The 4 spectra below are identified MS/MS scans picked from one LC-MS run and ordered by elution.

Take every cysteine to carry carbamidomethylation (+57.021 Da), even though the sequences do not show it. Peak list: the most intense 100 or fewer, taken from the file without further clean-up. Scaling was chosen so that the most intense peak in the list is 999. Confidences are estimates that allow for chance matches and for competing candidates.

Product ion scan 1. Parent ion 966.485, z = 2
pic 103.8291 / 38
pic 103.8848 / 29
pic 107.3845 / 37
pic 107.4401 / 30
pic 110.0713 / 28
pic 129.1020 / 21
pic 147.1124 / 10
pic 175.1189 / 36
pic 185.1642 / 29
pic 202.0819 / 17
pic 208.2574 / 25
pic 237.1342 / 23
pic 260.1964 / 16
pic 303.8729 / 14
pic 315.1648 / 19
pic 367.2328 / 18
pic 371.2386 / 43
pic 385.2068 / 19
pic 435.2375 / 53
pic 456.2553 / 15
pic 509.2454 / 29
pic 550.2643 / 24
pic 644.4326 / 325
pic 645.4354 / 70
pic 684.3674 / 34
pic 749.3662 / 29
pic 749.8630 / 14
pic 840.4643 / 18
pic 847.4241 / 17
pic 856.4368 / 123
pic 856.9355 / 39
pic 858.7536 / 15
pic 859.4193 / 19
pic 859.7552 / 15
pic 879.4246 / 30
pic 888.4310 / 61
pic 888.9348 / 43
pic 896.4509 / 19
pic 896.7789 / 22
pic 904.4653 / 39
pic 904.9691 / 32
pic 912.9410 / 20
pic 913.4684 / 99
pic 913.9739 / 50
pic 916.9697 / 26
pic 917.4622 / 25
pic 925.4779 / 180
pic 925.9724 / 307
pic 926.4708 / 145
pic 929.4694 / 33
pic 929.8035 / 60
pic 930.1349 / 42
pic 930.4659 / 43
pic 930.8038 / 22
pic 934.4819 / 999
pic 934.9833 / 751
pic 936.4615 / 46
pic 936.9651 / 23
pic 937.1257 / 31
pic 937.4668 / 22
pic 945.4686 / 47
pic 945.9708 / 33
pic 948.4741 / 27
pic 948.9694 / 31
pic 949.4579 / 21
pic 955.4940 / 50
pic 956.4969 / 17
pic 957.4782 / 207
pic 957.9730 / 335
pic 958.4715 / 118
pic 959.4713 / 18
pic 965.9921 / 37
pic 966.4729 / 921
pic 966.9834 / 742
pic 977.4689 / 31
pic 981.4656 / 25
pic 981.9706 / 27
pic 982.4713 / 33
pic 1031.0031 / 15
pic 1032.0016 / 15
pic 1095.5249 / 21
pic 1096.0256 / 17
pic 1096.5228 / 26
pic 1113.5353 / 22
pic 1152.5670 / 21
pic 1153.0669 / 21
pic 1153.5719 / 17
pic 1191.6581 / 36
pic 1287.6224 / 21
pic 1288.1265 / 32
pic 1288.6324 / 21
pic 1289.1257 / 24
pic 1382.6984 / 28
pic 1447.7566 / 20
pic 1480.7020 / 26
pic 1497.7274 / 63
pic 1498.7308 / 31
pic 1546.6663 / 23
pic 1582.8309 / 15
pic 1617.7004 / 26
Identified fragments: 175.1189 y1, 435.2375 y3, 550.2643 y4, 977.4689 y8, 456.2553 b4, 684.3674 b6, 840.4643 b7, 955.4940 b8, 1382.6984 b12, 1497.7274 b13, 749.3662 b13++, 879.4246 b15++, 371.2386 y3-CH4SO, 913.4684 y8-CH4SO, 1480.7020 b13-NH3, 934.4819 precursor-CH4SO++, 957.4782 precursor-H2O++, 957.9730 precursor-NH3++, 749.8630 b13++ M+1, 934.9833 precursor-CH4SO++ M+1, 956.4969 b8 M+1, 958.4715 precursor-NH3++ M+1, 1498.7308 b13 M+1
ID: ARVEVERDNLAEDIM(+15.99)R
Probability: 90%
Species: Homo sapiens

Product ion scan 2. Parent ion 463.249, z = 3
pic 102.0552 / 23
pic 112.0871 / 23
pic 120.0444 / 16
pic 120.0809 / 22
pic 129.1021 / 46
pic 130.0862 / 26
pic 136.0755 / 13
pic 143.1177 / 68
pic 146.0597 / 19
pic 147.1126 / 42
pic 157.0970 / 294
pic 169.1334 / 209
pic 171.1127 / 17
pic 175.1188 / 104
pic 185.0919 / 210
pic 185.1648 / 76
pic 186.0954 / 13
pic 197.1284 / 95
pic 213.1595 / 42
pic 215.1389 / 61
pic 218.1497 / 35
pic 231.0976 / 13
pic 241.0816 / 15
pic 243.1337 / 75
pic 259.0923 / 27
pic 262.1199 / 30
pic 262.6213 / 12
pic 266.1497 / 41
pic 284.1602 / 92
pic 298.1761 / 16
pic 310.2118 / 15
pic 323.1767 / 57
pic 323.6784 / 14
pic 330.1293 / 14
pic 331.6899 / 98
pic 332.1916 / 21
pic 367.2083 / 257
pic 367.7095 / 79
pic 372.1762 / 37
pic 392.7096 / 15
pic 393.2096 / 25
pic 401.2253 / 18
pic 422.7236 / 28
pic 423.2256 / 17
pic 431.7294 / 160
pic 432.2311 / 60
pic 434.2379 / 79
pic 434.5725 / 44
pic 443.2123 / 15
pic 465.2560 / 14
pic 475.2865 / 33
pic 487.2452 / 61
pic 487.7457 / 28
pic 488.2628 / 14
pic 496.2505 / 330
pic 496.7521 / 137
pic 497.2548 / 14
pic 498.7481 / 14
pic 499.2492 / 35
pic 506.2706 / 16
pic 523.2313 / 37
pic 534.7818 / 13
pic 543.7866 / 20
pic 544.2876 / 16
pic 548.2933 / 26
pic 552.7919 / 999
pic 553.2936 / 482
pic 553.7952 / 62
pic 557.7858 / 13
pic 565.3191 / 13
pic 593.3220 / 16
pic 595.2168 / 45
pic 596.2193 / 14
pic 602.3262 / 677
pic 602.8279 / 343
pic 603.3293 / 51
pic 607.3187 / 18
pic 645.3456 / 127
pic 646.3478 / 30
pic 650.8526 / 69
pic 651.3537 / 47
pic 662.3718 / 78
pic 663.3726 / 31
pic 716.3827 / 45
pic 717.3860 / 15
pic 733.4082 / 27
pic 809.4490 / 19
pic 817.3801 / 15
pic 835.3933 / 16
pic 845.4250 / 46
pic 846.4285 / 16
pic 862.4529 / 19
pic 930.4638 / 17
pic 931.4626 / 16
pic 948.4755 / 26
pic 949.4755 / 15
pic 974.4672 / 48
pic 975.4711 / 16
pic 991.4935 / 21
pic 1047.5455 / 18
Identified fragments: 175.1188 y1, 565.3191 y4, 662.3718 y5, 331.6899 y5++, 733.4082 y6, 367.2083 y6++, 862.4529 y7, 431.7294 y7++, 991.4935 y8, 496.2505 y8++, 552.7919 y9++, 602.3262 y10++, 650.8526 y11++, 434.2379 y11+++, 185.0919 b2, 284.1602 b3, 607.3187 b11++, 401.2253 y3-NH3, 548.2933 y4-NH3, 645.3456 y5-NH3, 323.1767 y5-NH3++, 716.3827 y6-NH3, 845.4250 y7-NH3, 422.7236 y7-H2O++, 974.4672 y8-NH3, 487.2452 y8-H2O++, 543.7866 y9-H2O++, 593.3220 y10-H2O++, 266.1497 b3-H2O, 157.0970 a2, 169.1334 internal PV-CO, 185.1648 internal VL-CO, 197.1284 internal PV, 213.1595 internal VL, 215.1389 internal LE-CO, 231.0976 internal EE-CO, 241.0816 internal EE-H2O, 243.1337 internal LE, 259.0923 internal EE, 310.2118 internal PVL, 330.1293 internal EEA, 372.1762 internal LEE, 443.2123 internal LEEA, 488.2628 internal PFSR, 102.0552 E immonium, 112.0871 R-NH3 immonium, 120.0809 F immonium, 186.0954 b2 M+1, 323.6784 y5-NH3++ M+1, 332.1916 y5++ M+1, 367.7095 y6++ M+1, 423.2256 y7-H2O++ M+1, 432.2311 y7++ M+1, 434.5725 y11+++ M+1, 487.7457 y8-H2O++ M+1, 496.7521 y8++ M+1, 497.2548 y8++ M+2, 544.2876 y9-H2O++ M+1, 553.2936 y9++ M+1, 553.7952 y9++ M+2, 602.8279 y10++ M+1, 603.3293 y10++ M+2, 646.3478 y5-NH3 M+1, 651.3537 y11++ M+1, 663.3726 y5 M+1, 717.3860 y6-NH3 M+1, 846.4285 y7-NH3 M+1, 975.4711 y8-NH3 M+1
ID: SPVLEEAPFSRR
Probability: 99%
Species: Homo sapiens

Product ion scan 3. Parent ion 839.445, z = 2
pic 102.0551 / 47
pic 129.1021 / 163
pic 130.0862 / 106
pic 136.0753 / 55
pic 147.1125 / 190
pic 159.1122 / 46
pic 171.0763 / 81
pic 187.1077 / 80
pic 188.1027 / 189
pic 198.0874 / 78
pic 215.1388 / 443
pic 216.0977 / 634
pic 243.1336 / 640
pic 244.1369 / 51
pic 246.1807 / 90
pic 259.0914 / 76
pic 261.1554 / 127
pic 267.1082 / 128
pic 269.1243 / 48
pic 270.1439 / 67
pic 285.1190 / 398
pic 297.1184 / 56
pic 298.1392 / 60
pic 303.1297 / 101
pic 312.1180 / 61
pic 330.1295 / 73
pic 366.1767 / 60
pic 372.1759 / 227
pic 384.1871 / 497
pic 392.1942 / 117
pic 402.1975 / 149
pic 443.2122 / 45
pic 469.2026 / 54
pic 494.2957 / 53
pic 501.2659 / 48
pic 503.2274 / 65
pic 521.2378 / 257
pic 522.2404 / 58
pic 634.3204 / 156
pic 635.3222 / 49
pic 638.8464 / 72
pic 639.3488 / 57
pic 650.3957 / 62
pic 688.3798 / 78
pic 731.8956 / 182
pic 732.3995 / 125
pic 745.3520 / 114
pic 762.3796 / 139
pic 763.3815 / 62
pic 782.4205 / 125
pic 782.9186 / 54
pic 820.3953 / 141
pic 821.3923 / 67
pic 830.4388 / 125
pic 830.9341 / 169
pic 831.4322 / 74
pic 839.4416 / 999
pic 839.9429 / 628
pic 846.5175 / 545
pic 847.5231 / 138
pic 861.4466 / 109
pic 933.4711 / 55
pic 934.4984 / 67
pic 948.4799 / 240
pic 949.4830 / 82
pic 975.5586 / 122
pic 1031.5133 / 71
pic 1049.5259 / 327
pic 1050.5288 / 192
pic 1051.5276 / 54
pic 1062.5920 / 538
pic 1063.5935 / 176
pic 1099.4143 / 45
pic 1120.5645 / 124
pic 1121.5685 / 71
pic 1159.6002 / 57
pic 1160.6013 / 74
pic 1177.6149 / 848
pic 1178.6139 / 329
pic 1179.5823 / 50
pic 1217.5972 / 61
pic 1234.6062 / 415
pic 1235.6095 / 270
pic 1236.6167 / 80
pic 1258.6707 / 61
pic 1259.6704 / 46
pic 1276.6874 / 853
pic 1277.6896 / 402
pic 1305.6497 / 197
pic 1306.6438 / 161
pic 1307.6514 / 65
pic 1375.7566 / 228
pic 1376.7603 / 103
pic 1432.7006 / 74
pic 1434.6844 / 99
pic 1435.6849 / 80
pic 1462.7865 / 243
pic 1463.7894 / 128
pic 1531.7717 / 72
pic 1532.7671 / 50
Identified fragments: 147.1125 y1, 246.1807 y2, 494.2957 y4, 650.3957 y5, 846.5175 y7, 975.5586 y8, 1062.5920 y9, 1177.6149 y10, 1276.6874 y11, 638.8464 y11++, 1375.7566 y12, 688.3798 y12++, 1462.7865 y13, 731.8956 y13++, 782.4205 y14++, 216.0977 b2, 303.1297 b3, 402.1975 b4, 501.2659 b5, 1432.7006 b13, 1531.7717 b14, 129.1021 y1-H2O, 130.0862 y1-NH3, 1159.6002 y10-H2O, 1160.6013 y10-NH3, 1258.6707 y11-H2O, 198.0874 b2-H2O, 285.1190 b3-H2O, 384.1871 b4-H2O, 188.1027 a2, 830.4388 precursor-H2O++, 830.9341 precursor-NH3++, 839.4416 precursor++, 159.1122 internal SV-CO, 187.1077 internal SV, 102.0551 E immonium, 639.3488 y11++ M+1, 732.3995 y13++ M+1, 782.9186 y14++ M+1, 831.4322 precursor-NH3++ M+1, 839.9429 precursor++ M+1, 847.5231 y7 M+1, 1063.5935 y9 M+1, 1178.6139 y10 M+1, 1259.6704 y11-H2O M+1, 1277.6896 y11 M+1, 1376.7603 y12 M+1, 1463.7894 y13 M+1, 1532.7671 b14 M+1
ID: NTSVVDSEPVRFTVK
Probability: 99%
Species: Homo sapiens
Probably mixed in: LEEAGGATSVQIEMNK (2+, m/z 838.91): 243.1336 b2, 261.1554 y2, 372.1759 b3, 392.1942 y3, 443.2122 b4, 521.2378 y4, 634.3204 y5, 762.3796 y6, 861.4466 y7, 948.4799 y8, 1049.5259 y9, 1120.5645 y10, 1234.6062 y12, 1305.6497 y13, 1434.6844 y14

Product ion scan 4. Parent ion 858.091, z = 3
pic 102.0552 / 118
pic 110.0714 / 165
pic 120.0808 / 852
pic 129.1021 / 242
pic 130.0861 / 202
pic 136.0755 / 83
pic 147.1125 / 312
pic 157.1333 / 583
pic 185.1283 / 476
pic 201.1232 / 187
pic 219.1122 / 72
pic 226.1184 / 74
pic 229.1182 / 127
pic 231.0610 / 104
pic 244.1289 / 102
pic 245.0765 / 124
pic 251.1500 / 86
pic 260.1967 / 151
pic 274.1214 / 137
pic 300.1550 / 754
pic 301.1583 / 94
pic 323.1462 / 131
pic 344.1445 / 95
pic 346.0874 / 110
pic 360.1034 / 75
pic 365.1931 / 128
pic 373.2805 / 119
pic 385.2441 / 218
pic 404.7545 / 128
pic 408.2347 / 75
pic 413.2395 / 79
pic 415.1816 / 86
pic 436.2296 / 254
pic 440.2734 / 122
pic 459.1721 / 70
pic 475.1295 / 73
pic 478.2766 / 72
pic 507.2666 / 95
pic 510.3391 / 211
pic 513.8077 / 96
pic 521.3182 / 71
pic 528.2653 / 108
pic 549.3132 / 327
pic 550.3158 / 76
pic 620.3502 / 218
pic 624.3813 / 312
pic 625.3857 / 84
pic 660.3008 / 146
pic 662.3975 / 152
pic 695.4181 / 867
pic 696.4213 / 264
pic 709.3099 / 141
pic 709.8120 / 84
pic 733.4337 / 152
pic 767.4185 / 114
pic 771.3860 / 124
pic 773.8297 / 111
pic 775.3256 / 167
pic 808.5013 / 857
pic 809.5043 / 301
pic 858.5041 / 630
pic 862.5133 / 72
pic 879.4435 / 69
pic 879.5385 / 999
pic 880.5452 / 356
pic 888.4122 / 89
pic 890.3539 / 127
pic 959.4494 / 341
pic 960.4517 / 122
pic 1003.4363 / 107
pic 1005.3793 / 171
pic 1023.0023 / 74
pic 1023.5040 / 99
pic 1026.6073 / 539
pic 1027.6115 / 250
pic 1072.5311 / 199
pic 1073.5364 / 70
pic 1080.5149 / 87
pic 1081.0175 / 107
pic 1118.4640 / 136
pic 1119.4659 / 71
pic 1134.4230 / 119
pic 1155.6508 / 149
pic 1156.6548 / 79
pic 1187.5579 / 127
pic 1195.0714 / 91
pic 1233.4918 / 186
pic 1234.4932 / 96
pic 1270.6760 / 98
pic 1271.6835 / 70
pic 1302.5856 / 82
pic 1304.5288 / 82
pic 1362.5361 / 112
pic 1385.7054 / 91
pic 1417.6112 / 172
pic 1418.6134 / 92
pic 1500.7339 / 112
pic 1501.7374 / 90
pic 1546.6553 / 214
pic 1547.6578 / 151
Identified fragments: 147.1125 y1, 260.1967 y2, 373.2805 y3, 510.3391 y4, 624.3813 y5, 695.4181 y6, 808.5013 y7, 404.7545 y7++, 879.5385 y8, 440.2734 y8++, 1026.6073 y9, 513.8077 y9++, 1155.6508 y10, 1270.6760 y11, 1385.7054 y12, 1500.7339 y13, 1023.0023 y18++, 1080.5149 y19++, 185.1283 b2, 300.1550 b3, 413.2395 b4, 528.2653 b5, 771.3860 b7, 959.4494 b9, 1072.5311 b10, 1187.5579 b11, 1302.5856 b12, 1417.6112 b13, 709.3099 b13++, 1546.6553 b14, 773.8297 b14++, 129.1021 y1-H2O, 130.0861 y1-NH3, 862.5133 y8-NH3, 157.1333 a2, 385.2441 a4, 201.1232 internal DI-CO, 219.1122 internal FA, 229.1182 internal DI, 231.0610 internal DD, 244.1289 internal DK, 245.0765 internal DE, 251.1500 internal HL, 323.1462 internal ANH, 344.1445 internal DID, 346.0874 internal DDD, 360.1034 internal DDE, 365.1931 internal NHL, 415.1816 internal ADID, 436.2296 internal LANH, 459.1721 internal LDDD, 475.1295 internal DDDE, 478.2766 internal NHLI, 102.0552 E immonium, 110.0714 H immonium, 120.0808 F immonium, 301.1583 b3 M+1, 625.3857 y5 M+1, 696.4213 y6 M+1, 709.8120 b13++ M+1, 809.5043 y7 M+1, 880.5452 y8 M+1, 960.4517 b9 M+1, 1023.5040 y18++ M+1, 1027.6115 y9 M+1, 1073.5364 b10 M+1, 1081.0175 y19++ M+1, 1156.6548 y10 M+1, 1271.6835 y11 M+1, 1418.6134 b13 M+1, 1501.7374 y13 M+1, 1547.6578 b14 M+1
ID: LADIDKDGMLDDDEFALANHLIK
Probability: 99%
Species: Homo sapiens

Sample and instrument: The sample was obtained from Homo sapiens. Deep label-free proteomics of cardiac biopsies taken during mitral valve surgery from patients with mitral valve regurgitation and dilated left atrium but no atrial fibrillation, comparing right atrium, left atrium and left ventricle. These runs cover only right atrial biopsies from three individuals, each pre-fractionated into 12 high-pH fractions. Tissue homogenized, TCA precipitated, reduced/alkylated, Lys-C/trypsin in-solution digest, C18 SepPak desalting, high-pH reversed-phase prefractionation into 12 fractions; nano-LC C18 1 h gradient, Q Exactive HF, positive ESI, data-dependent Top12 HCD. Recorded for this sample: material: right atrium biopsy; clinical group: mitral valve regurgitation; fraction: 10. Enzyme used for proteolysis: trypsin. Frag. method: HCD.